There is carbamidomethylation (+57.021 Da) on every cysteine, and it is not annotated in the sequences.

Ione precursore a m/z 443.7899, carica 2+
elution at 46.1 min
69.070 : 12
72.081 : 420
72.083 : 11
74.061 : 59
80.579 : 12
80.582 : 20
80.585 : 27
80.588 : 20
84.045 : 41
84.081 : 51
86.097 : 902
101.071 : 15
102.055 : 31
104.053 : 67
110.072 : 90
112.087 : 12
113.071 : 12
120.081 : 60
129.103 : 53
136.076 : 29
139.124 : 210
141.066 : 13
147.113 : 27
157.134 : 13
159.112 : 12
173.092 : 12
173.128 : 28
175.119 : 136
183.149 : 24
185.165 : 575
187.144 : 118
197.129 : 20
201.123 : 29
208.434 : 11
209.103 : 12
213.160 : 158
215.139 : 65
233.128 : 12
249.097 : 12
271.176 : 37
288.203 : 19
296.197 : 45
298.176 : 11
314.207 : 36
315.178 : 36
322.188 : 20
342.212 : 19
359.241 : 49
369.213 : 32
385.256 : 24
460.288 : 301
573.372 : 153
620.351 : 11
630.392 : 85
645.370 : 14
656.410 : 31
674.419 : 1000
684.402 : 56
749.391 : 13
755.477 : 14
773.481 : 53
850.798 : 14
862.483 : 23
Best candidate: LVTLTALR
Estimated confidence: very strong, 99%
Modified residues: none; Theoretical neutral mass: 885.5648 Da; Share of listed intensity explained: 78%; Bond coverage: 7 of 7; Measured neutral mass: 885.565 Da; Stretches of unproven order: none
Fragment annotation: {"72.081": "imm. V", "74.061": "imm. T", "86.097": "imm. L/I", "112.087": "imm. R-NH3", "173.092": "internal TA", "173.128": "internal VT-CO", "175.119": "y1+", "185.165": "a2+", "187.144": "internal TL-CO", "197.129": "internal TL-H2O", "201.123": "internal VT", "213.160": "b2+", "215.139": "internal TL", "271.176": "y2-NH3+", "288.203": "y2+", "296.197": "b3-H2O+", "314.207": "b3+", "342.212": "y3-NH3+", "359.241": "y3+", "460.288": "y4+", "573.372": "y5+", "656.410": "y6-H2O+", "674.419": "y6+", "755.477": "y7-H2O+", "773.481": "y7+"}

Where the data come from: Sample species: Schistosoma mansoni. Protein cleavage by trypsin.